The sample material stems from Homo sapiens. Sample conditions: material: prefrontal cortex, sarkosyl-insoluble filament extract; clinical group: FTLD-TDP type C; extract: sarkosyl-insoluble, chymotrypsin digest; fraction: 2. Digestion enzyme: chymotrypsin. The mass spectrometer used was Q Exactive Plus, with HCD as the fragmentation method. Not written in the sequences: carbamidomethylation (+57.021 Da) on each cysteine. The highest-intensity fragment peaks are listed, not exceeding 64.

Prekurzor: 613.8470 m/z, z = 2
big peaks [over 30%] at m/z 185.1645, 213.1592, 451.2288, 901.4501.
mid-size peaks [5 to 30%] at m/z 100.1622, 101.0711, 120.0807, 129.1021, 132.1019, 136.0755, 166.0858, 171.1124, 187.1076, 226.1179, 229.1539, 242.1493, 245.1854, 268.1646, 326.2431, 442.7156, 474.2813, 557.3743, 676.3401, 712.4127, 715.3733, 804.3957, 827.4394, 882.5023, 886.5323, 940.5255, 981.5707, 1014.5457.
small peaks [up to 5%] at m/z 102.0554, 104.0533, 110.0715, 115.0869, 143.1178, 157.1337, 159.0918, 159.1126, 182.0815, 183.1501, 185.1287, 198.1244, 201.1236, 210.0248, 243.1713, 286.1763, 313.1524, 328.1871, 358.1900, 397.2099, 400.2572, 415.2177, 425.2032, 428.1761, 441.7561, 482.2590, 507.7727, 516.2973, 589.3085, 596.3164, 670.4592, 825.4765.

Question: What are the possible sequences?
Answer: VLIPQSDLRW (very strong)

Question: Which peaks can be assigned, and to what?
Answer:
101.0711	Imm-Q
159.0918	Imm-W
185.1645	a2
198.1244	int PQ-CO
213.1592	b2
226.1179	int PQ
313.1524	int PQS
326.2431	b3
428.1761	int PQSD
442.7156	y7-NH3++
451.2288	y7++
474.2813	y3
507.7727	y8++
589.3085	y4
676.3401	y5
804.3957	y6
901.4501	y7

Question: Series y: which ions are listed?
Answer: y3, y4, y5, y6, y7 and y8.

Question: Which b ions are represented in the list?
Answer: b2 and b3.

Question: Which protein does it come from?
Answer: Pre-mRNA-processing-splicing factor 8 (PRPF8, Q6P2Q9), residues 1333 to 1342.

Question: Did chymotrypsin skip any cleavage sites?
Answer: 2: after L2 and L8.